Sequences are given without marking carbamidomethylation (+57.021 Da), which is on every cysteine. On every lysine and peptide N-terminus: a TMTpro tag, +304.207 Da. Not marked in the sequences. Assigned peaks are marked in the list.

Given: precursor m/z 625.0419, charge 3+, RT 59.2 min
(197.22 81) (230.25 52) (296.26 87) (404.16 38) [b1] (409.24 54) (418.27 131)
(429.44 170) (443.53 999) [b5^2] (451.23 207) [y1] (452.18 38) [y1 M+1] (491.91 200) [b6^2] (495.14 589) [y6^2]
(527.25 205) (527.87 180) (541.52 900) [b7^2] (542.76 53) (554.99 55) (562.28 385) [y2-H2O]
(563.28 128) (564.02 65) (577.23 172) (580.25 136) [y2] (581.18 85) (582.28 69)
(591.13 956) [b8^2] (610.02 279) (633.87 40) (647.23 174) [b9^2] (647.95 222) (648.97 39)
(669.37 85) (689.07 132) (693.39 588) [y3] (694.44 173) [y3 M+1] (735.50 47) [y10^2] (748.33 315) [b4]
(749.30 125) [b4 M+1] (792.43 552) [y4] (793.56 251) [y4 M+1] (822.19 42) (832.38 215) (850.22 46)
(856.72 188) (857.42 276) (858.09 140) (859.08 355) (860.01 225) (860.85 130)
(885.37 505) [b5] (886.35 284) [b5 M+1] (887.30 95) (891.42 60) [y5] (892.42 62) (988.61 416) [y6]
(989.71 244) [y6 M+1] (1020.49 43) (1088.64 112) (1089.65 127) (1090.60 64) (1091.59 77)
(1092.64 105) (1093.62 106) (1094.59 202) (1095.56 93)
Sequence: VSQEHPVVLT[+27.9949]K (strong, 90%)
Modifications: formylation on T10 | Elemental formula: C72[13C]14H143N17[15N]4O24 | Monoisotopic mass: 1872.0966 Da | Mass error: +3.9 ppm | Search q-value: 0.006 | Source protein: Carbamoyl-phosphate synthase [ammonia], mitochondrial (Cps1, Q8C196) | Protein positions: 1158-1168 | Taxon: Mus musculus | Measured neutral mass: 1872.104 Da

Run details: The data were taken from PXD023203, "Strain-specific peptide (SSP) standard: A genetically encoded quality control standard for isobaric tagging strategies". Organism of origin: Mus musculus. Conditions of this sample: material: liver; mixed channels: liver from 8 mouse strains (129S1/SvImJ, A/J, C57BL/6J, CAST/EiJ, NOD/ShiLtJ, NZO/HlLtJ, PWK/PhJ, WSB/EiJ). Cleavage enzyme: trypsin. Fragmentation by CID; spectra measured on Orbitrap Eclipse. Fragment m/z values are accurate only to about 0.5.